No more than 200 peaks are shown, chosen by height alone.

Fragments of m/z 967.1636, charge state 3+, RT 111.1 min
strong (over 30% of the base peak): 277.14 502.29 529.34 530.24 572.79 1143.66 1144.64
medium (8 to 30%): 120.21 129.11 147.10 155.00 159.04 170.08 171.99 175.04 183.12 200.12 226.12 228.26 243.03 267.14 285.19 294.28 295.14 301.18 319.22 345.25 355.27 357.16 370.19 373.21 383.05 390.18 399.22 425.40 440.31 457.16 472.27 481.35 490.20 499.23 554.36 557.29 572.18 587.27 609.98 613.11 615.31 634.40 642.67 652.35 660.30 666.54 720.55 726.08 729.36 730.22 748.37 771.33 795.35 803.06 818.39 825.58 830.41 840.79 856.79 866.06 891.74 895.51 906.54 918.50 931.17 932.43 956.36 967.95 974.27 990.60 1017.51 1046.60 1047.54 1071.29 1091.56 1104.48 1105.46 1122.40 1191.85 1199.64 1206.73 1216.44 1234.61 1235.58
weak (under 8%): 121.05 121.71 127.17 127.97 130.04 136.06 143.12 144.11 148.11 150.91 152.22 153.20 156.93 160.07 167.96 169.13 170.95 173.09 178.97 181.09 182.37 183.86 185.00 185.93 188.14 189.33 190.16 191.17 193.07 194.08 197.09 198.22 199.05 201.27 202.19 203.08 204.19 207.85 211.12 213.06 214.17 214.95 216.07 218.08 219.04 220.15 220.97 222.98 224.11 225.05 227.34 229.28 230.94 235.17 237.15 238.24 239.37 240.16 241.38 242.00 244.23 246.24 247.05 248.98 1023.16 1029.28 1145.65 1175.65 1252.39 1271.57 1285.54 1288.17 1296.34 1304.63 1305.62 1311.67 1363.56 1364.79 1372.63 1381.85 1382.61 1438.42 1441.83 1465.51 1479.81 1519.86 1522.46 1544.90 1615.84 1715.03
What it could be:
  INGLGFSSDTLEFFEVPGAFEIPLTAK | 0.99
PTMs: none
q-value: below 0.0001
Organism: Mycolicibacterium smegmatis
Observed mass: 2898.469 Da
Order taken from the database: I1-G3, L4-E12, F13-V16, G18-A19, E21-I22, P23-L24
Peak assignments: 529.34 (y5); 1143.66 (y11); 1144.64 (y11 iso1); 572.79 (y11++); 530.24 (y5 iso1); 120.21 (imm. F); 918.50 (y8); 1234.61 (b12); 1046.60 (y10); 319.22 (y3); 1235.58 (b12 iso1); 748.37 (a8); 267.14 (b3-H2O); 285.19 (b3); 1047.54 (y10 iso1); 301.18 (y3-H2O); 200.12 (a2 or y2-H2O); 147.10 (y1); 228.26 (b2 or b5++); 129.11 (y1-H2O); 771.33 (y7); 211.12 (b2-NH3); 218.08 (y2)

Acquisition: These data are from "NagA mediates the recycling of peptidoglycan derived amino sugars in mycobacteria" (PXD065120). The sample was sourced from Mycolicibacterium smegmatis. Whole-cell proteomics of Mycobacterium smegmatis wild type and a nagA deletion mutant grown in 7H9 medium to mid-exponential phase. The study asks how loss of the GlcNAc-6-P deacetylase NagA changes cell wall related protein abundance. Sample details: material: whole cells; medium: Middlebrook 7H9; time: mid-exponential phase (OD600 0.8); genotype: nagA deletion mutant. enzyme=trypsin. Spectra were acquired on Orbitrap Fusion. Fragments were measured at unit resolution, so match them within 0.5 m/z.